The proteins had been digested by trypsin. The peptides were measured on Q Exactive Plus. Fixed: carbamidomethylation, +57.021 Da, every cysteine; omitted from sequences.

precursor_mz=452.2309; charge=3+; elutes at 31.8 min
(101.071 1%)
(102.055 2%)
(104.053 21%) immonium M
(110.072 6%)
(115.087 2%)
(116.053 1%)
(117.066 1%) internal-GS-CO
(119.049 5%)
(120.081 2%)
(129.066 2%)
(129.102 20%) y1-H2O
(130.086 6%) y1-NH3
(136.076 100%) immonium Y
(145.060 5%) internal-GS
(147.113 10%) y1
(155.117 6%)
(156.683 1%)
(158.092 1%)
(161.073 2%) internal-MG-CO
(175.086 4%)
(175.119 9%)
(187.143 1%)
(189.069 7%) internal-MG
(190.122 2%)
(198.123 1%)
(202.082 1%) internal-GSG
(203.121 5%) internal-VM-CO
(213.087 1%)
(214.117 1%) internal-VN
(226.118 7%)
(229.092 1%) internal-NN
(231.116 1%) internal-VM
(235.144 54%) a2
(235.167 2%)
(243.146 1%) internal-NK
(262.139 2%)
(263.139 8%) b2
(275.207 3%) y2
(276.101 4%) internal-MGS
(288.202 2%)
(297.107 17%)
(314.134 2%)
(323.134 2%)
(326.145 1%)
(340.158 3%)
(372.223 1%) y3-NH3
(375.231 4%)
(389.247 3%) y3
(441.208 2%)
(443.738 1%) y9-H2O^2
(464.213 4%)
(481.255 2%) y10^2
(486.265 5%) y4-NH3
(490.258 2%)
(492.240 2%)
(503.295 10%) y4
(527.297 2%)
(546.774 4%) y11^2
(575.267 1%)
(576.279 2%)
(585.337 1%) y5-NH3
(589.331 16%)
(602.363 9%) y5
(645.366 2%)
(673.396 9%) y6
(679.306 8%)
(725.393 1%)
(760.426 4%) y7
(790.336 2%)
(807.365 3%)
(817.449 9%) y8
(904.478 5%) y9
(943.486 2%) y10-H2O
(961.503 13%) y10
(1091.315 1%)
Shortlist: {"YVMGSGSAVNNKK": "99%"}
PTMs: none
Mass error: -0.2 ppm
Explained intensity: 70%
Bond coverage: 11 of 12
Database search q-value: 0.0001
From protein: Elongation factor 1-gamma, putative (PBANKA_1352000, A0A509AY13)
Residues: 192-204
Organism: Plasmodium berghei